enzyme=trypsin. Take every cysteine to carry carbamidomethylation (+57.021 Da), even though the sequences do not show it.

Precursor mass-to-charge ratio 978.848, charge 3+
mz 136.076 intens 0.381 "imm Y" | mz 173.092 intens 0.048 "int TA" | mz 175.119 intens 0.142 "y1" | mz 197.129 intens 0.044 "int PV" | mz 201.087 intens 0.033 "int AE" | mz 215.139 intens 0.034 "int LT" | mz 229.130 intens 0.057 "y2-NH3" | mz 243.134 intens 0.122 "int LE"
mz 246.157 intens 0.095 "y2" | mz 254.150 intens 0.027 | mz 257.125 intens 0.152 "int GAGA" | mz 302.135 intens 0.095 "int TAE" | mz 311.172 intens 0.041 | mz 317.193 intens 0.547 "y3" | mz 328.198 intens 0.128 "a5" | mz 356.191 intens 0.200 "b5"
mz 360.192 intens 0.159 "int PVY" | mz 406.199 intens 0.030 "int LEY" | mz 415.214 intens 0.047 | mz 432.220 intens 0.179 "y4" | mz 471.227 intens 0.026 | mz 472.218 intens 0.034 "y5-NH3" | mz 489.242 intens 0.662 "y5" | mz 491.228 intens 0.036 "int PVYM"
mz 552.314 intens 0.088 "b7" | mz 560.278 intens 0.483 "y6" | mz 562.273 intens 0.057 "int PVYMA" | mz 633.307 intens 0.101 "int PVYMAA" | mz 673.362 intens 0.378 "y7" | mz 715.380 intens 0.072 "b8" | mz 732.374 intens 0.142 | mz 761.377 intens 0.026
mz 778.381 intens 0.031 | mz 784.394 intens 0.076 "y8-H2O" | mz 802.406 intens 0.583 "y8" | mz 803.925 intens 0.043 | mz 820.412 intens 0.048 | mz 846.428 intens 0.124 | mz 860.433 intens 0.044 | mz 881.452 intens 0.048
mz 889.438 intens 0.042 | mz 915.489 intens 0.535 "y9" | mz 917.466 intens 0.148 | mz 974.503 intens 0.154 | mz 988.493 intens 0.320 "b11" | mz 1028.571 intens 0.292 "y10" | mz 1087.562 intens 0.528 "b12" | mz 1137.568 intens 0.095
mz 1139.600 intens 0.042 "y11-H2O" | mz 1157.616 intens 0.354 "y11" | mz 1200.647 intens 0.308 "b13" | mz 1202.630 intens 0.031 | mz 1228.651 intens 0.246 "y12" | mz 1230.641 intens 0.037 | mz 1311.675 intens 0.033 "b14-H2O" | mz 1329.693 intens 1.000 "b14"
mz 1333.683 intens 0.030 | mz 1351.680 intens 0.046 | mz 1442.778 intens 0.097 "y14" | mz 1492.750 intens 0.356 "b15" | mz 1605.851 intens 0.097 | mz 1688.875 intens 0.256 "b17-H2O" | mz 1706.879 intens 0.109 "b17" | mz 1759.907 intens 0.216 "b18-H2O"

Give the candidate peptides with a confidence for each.
* VGAGAPVYMAAVLEYLTAEILELAGN(deam)AAR [99%]